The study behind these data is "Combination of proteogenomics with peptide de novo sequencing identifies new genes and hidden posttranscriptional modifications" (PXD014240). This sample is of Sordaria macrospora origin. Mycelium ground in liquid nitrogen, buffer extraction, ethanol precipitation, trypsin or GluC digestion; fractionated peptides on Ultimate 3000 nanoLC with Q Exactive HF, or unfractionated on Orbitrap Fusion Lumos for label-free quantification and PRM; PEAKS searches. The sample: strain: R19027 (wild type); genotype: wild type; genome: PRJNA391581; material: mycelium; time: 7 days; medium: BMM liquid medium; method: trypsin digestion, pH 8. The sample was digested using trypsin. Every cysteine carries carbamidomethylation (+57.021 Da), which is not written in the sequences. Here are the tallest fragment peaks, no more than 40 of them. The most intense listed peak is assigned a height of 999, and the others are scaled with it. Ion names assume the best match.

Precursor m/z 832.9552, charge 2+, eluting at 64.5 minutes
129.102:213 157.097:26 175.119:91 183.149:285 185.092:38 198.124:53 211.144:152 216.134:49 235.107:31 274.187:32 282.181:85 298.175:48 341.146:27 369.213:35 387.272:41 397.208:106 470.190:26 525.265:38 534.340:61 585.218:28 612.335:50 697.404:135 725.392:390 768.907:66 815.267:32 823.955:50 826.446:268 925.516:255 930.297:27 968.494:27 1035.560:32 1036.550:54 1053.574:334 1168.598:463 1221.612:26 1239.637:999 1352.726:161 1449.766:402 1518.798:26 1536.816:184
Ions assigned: 1239.64 -> y10, 1168.60 -> y9, 1449.77 -> y12, 725.39 -> y12 2+, 1053.57 -> y8, 183.15 -> int(PI-CO), 826.45 -> y6, 925.52 -> y7, 1536.82 -> y13, 1352.73 -> y11, 211.14 -> int(PI), 697.40 -> y5, 397.21 -> int(PIAD), 175.12 -> y1, 282.18 -> int(PIA), 768.91 -> y13 2+, 534.34 -> y4, 1036.55 -> y8-NH3, 198.12 -> b2-H2O, 823.96 -> parent-H2O 2+, 612.34 -> b6, 216.13 -> b2, 298.18 -> int(SPI), 387.27 -> y3, 525.27 -> int(PIADQ), 185.09 -> int(SP), 369.21 -> int(SPIA), 1035.56 -> y8-H2O, 274.19 -> y2, 1518.80 -> y13-H2O, 157.10 -> int(SP-CO)
Assignment: KSPIADQVEYFLVR, probability 0.99
Modifications: none
Error: +1.5 ppm
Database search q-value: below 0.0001
Stretches of unproven order: none